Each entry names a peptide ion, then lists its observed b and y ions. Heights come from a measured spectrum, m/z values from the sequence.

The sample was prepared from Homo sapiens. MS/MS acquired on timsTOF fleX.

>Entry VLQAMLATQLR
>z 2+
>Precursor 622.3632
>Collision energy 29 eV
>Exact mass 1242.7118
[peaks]
peak_mz=341.218 i=73 ann=b3
peak_mz=412.255 i=59 ann=b4
peak_mz=416.262 i=61 ann=y3
peak_mz=517.309 i=41 ann=y4
peak_mz=543.296 i=46 ann=b5
peak_mz=588.346 i=43 ann=y5
peak_mz=656.380 i=41 ann=b6
peak_mz=701.430 i=57 ann=y6
peak_mz=727.417 i=23 ann=b7
peak_mz=828.465 i=21 ann=b8
peak_mz=832.471 i=100 ann=y7
peak_mz=903.508 i=59 ann=y8
peak_mz=1031.567 i=57 ann=y9
peak_mz=1144.651 i=7 ann=y10

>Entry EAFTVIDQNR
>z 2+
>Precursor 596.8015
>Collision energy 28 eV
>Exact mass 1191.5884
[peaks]
peak_mz=289.162 i=65 ann=y2
peak_mz=417.220 i=37 ann=y3
peak_mz=449.203 i=22 ann=b4
peak_mz=532.247 i=100 ann=y4
peak_mz=548.271 i=70 ann=b5
peak_mz=645.331 i=82 ann=y5
peak_mz=744.400 i=74 ann=y6
peak_mz=776.383 i=7 ann=b7
peak_mz=845.448 i=54 ann=y7
peak_mz=992.516 i=24 ann=y8

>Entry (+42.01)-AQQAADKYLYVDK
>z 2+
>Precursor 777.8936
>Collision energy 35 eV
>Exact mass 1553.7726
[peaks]
peak_mz=262.140 i=100 ann=y2
peak_mz=441.209 i=75 ann=b4
peak_mz=512.246 i=25 ann=b5
peak_mz=524.271 i=64 ann=y4
peak_mz=800.419 i=36 ann=y6
peak_mz=918.432 i=10 ann=b8
peak_mz=928.514 i=39 ann=y7
peak_mz=1031.516 i=24 ann=b9
peak_mz=1114.578 i=47 ann=y9
peak_mz=1185.615 i=11 ann=y10
peak_mz=1194.579 i=26 ann=b10
peak_mz=1313.674 i=31 ann=y11
peak_mz=1408.674 i=11 ann=b12

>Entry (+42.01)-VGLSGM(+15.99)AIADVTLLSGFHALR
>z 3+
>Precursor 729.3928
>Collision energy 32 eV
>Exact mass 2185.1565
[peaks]
peak_mz=399.224 i=69 ann=b4
peak_mz=450.756 i=70 ann=y8^2+
peak_mz=496.299 i=44 ann=y4
peak_mz=507.298 i=54 ann=y9^2+
peak_mz=787.402 i=51 ann=b8
peak_mz=787.421 i=100 ann=y7
peak_mz=858.439 i=16 ann=b9
peak_mz=900.505 i=33 ann=y8
peak_mz=914.469 i=67 ann=b18^2+
peak_mz=1013.589 i=97 ann=y9
peak_mz=1173.582 i=9 ann=b12

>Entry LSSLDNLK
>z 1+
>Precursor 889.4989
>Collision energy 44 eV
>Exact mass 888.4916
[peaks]
peak_mz=374.240 i=26 ann=y3
peak_mz=489.267 i=44 ann=y4
peak_mz=516.266 i=100 ann=b5
peak_mz=602.351 i=57 ann=y5
peak_mz=630.309 i=31 ann=b6
peak_mz=689.383 i=41 ann=y6
peak_mz=743.393 i=72 ann=b7
peak_mz=776.415 i=38 ann=y7

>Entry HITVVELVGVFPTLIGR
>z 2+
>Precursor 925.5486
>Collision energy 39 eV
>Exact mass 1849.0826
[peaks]
peak_mz=251.150 i=51 ann=b2
peak_mz=345.224 i=73 ann=y3
peak_mz=352.198 i=33 ann=b3
peak_mz=451.266 i=49 ann=b4
peak_mz=458.309 i=55 ann=y4
peak_mz=550.335 i=42 ann=b5
peak_mz=656.409 i=44 ann=y6
peak_mz=679.377 i=39 ann=b6
peak_mz=792.461 i=39 ann=b7
peak_mz=803.477 i=34 ann=y7
peak_mz=891.530 i=49 ann=b8
peak_mz=902.546 i=45 ann=y8
peak_mz=948.551 i=37 ann=b9
peak_mz=959.567 i=100 ann=y9
peak_mz=1047.620 i=59 ann=b10
peak_mz=1058.636 i=16 ann=y10
peak_mz=1171.720 i=24 ann=y11
peak_mz=1300.762 i=22 ann=y12
peak_mz=1392.789 i=12 ann=b13
peak_mz=1399.831 i=24 ann=y13
peak_mz=1599.947 i=19 ann=y15
peak_mz=1618.957 i=34 ann=b15